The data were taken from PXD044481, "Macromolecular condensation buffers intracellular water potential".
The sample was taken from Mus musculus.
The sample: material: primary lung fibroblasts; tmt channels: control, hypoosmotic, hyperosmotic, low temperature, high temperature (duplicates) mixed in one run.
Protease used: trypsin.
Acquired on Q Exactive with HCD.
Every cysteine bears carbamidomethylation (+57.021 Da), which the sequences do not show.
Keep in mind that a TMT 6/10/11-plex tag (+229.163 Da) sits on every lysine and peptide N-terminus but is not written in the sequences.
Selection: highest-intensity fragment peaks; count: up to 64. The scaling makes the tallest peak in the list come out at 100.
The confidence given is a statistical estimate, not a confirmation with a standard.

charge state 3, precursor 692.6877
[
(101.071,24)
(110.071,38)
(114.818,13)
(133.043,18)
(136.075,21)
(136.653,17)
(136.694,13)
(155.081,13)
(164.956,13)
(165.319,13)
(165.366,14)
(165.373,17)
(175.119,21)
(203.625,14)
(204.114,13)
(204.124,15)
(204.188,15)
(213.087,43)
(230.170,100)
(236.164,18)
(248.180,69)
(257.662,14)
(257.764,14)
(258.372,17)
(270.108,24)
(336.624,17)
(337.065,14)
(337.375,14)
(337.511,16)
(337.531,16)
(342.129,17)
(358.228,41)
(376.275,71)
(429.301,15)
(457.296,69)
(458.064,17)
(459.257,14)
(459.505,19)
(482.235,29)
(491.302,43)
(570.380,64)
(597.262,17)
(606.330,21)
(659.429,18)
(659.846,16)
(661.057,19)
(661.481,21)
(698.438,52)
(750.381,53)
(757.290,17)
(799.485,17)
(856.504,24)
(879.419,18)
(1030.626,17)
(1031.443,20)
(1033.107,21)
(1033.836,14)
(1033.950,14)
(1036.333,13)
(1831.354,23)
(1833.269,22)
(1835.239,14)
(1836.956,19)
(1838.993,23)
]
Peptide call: QVIQTGPDEEGSDDK (0.99)
Mods: only the fixed ones
Theoretical neutral mass: 2075.0424 Da
Error: -0.6 ppm
Matched intensity: 42%
Organism: Mus musculus
Neutral mass: 2075.041 Da
Cleavage: one end was not made by the enzyme
Fragment assignments:
101.071: Imm-Q
230.170: cleaved tag
270.108: internal GPD
342.129: internal PDE
358.228: b1
376.275: y1
429.301: a2
457.296: b2
491.302: y2
570.380: b3
606.330: y3
698.438: b4
750.381: y5
799.485: b5
856.504: b6
879.419: y6